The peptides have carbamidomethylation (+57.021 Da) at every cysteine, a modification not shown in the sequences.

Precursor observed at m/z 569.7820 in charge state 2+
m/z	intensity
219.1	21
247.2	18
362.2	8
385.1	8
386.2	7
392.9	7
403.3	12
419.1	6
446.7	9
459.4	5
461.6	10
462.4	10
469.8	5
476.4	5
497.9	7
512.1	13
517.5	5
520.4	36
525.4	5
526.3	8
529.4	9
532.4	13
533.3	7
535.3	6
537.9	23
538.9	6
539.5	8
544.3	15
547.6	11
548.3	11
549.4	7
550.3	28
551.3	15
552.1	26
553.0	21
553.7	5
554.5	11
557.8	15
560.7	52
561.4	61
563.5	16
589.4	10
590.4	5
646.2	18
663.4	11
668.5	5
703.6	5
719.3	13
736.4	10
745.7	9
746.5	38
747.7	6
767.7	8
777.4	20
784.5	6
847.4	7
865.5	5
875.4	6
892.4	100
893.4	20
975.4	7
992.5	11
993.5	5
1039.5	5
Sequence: VFDNLM[Oxidation]QQK
Probability: 99%
Modified residues: oxidation on M6; Formula: C49H79N13O16S; Calculated mass: 1137.5488 Da; Error: +0.5 ppm; Intensity explained: 47%; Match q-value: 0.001; From protein: Cathepsin D (CTSD, P07339); Position in protein: 214-222; Species: Homo sapiens; Specificity: one end was not made by the enzyme; Stretches of unproven order: none
Fragment assignments:
* 403.3 = y3+ +QQK
* 550.3 = y4+ +M[Oxidation]
* 663.4 = y5+ +L
* 777.4 = y6+ +N
* 892.4 = y7+ +D
* 446.7 = y7++
* 1039.5 = y8+ +F
* 520.4 = y8++
* 247.2 = b2+ +VF
* 362.2 = b3+ +D
* 476.4 = b4+ +N
* 589.4 = b5+ +L
* 736.4 = b6+ +M[Oxidation]
* 992.5 = b8+ +QQ
* 875.4 = y7-NH3+
* 719.3 = b6-NH3+
* 847.4 = b7-NH3+
* 975.4 = b8-NH3+
* 219.1 = a2+
* 560.7 = precursor-H2O++
* 590.4 = b5+ 13C
* 893.4 = y7+ 13C
* 993.5 = b8+ 13C

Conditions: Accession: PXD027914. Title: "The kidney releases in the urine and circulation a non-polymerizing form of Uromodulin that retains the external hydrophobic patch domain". Sample origin: Homo sapiens. The digesting enzyme was trypsin. MS/MS fragmentation: CID. The fragment scans are low resolution (about ±0.5 m/z).